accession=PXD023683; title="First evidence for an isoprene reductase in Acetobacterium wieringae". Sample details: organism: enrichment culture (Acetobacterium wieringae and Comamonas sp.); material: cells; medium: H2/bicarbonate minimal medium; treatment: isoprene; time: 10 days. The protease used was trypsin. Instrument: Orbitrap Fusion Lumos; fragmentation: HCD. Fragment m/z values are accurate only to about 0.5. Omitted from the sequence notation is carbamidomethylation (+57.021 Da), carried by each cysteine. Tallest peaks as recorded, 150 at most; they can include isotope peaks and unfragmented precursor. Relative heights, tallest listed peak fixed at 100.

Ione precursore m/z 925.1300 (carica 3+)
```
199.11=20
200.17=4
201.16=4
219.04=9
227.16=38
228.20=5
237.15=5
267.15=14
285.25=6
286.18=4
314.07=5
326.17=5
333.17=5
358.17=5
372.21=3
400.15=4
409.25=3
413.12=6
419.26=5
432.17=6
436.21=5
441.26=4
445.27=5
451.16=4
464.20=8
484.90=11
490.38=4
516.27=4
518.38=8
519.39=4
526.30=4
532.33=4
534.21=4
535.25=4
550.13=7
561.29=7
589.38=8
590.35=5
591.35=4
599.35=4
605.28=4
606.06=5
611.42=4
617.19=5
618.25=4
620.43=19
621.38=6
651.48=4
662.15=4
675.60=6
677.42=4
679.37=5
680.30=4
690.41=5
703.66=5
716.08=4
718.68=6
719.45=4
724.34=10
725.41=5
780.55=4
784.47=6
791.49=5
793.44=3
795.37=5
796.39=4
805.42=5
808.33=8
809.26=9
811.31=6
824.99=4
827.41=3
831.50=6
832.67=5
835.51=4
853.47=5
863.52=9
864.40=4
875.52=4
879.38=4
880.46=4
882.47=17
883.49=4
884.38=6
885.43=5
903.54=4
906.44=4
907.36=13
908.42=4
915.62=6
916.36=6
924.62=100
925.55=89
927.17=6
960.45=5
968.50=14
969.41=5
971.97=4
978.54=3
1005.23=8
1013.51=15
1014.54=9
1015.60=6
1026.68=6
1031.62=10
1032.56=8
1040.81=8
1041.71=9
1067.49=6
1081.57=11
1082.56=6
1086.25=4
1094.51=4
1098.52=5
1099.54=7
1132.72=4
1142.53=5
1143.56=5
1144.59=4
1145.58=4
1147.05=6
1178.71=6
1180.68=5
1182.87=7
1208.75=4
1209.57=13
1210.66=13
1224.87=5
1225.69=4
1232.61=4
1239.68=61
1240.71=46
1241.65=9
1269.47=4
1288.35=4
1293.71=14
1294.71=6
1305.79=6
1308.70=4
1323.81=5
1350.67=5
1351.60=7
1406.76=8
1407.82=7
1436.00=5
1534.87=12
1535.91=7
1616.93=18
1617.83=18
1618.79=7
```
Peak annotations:
199.11 a(2)
227.16 b(2)
333.17 y(3)
432.17 y(4)
561.29 y(5)
589.38 b(6)-H2O
620.43 y(11)++
724.34 y(6)
725.41 y(6) M+1
795.37 y(7)
882.47 y(8)
883.49 y(8) M+1
1013.51 y(9)
1014.54 y(9) M+1
1132.72 y(20)++
1142.53 y(10)
1143.56 y(10) M+1
1178.71 b(11)
1239.68 y(11)
1240.71 y(11) M+1
1293.71 b(12)
1294.71 b(12) M+1
1350.67 y(12)-NH3
1406.76 b(13)
1407.82 b(13) M+1
1534.87 b(14)
1535.91 b(14) M+1
Candidate peptides:
1. ILVPSPHVATYDLQPEMSAYEVADK (0.99)
Modified residues: none
Precursor mass error: +0.0 ppm
Matched intensity: 29%
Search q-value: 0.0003
Neutral mass: 2772.368 Da